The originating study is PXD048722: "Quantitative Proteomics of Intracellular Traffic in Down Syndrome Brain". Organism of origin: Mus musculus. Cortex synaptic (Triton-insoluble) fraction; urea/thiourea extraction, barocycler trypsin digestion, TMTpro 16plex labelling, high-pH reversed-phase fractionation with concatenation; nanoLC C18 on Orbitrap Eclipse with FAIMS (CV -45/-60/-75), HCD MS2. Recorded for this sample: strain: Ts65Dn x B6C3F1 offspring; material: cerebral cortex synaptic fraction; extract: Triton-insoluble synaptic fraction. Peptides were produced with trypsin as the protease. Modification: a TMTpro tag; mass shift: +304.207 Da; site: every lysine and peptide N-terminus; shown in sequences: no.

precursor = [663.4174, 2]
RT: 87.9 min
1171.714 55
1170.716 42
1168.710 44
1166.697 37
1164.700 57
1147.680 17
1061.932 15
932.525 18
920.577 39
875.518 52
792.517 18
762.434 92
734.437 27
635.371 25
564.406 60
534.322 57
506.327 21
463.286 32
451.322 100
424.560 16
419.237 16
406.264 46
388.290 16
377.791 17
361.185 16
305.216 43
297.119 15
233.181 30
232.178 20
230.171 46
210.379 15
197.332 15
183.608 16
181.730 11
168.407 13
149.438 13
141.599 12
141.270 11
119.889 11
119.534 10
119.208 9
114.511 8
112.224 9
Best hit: TGAEVLK (confidence 0.90)
Mods: only the fixed ones | Elemental formula: C47[13C]14H106N10[15N]4O17 | Precursor error: -0.7 ppm | Intensity explained: 47% | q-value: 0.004 | Observed mass: 1324.820 Da | Order not shown by the fragments: E4-V5
Annotation:
m/z 305.216: whole tag
m/z 406.264: b1
m/z 451.322: y1
m/z 463.286: b2
m/z 506.327: a3
m/z 534.322: b3
m/z 564.406: y2
m/z 734.437: a5
m/z 762.434: b5
m/z 792.517: y4
m/z 875.518: b6
m/z 920.577: y6